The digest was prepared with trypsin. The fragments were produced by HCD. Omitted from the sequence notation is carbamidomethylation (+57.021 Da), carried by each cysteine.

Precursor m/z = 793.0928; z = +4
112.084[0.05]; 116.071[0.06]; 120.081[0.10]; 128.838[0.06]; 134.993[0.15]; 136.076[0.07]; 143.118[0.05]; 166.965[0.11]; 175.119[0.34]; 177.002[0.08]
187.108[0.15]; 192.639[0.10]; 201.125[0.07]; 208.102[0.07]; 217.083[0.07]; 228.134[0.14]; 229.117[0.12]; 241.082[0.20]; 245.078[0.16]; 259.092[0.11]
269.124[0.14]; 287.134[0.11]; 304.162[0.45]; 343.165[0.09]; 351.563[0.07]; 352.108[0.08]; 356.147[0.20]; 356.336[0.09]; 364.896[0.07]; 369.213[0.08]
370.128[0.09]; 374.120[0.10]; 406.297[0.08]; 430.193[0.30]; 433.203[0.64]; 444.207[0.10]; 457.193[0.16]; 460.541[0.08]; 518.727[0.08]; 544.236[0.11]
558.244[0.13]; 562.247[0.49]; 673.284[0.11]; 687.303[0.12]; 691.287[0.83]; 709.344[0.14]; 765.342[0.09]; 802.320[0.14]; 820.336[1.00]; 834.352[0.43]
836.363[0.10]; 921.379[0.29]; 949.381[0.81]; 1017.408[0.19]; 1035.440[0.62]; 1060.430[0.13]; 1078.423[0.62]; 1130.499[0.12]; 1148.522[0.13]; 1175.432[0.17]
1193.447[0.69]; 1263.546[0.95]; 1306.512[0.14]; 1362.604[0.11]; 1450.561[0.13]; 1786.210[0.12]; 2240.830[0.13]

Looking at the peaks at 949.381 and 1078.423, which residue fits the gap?
The residue mass of glutamate (E) is 129.043, which matches the gap of 129.042.

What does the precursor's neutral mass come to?
The m/z less the proton mass (1.00728), all multiplied by 4, is 3168.342 Da.

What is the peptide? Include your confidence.
TPEETFESGGLDVQGTAGSLDEEEEEEER
Probability correct: 0.99

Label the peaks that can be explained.
Imm-F 120.081
y1 175.119
internal SL 201.125
y3-H2O²⁺ 208.102
internal ES 217.083
internal VQ 228.134
internal LD 229.117
internal EE-H2O 241.082
internal DE 245.078
internal EE 259.092
y2-NH3 287.134
y2 304.162
internal PEE 356.147
internal DEE 374.120
y3 433.203
b4 457.193
y4-H2O 544.236
b5 558.244
y4 562.247
y5-H2O 673.284
b6-H2O 687.303
y5 691.287
y6-H2O 802.320
y6 820.336
b7 834.352
b8 921.379
y7 949.381
b10-H2O 1017.408
b10 1035.440
y8 1078.423
b11-H2O 1130.499
b11 1148.522
y9-H2O 1175.432
y9 1193.447
b12 1263.546
y10 1306.512
b13 1362.604
y12 1450.561

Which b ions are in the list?
b4, b5, b7, b8, b10, b11, b12 and b13.